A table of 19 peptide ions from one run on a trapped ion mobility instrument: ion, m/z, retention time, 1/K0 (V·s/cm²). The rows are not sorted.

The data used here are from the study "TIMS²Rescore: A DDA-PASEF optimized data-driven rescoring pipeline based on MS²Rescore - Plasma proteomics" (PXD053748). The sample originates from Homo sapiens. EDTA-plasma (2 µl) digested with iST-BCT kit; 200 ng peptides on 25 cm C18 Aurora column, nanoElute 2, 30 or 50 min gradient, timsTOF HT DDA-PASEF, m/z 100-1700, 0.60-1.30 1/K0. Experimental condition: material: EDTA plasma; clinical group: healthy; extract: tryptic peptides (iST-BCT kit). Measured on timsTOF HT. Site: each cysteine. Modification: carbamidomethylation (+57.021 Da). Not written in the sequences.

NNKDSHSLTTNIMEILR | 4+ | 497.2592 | 29.7 min | 0.794
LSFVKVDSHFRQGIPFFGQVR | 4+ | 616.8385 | 29.7 min | 0.903
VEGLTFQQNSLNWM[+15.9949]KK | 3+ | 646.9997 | 24.6 min | 0.894
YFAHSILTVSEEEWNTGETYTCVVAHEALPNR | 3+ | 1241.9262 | 31.4 min | 1.160
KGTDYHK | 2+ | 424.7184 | 0.7 min | 0.751
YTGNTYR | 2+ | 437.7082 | 8.7 min | 0.771
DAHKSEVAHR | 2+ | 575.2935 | 2.3 min | 0.868
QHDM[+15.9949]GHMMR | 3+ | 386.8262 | 7.2 min | 0.720
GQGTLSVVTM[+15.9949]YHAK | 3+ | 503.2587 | 18.9 min | 0.759
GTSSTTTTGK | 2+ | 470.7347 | 0.9 min | 0.762
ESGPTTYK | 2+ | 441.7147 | 9.2 min | 0.744
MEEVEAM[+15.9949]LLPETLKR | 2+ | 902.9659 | 25.9 min | 1.147
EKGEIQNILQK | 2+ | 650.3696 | 19.1 min | 0.943
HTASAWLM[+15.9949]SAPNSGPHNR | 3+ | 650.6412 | 16.0 min | 0.905
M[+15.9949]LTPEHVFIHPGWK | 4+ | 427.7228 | 23.4 min | 0.787
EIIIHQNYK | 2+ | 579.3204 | 15.2 min | 0.899
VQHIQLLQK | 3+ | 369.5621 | 17.6 min | 0.726
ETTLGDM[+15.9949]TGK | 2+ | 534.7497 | 10.6 min | 0.845
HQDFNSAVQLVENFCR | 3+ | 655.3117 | 29.6 min | 0.927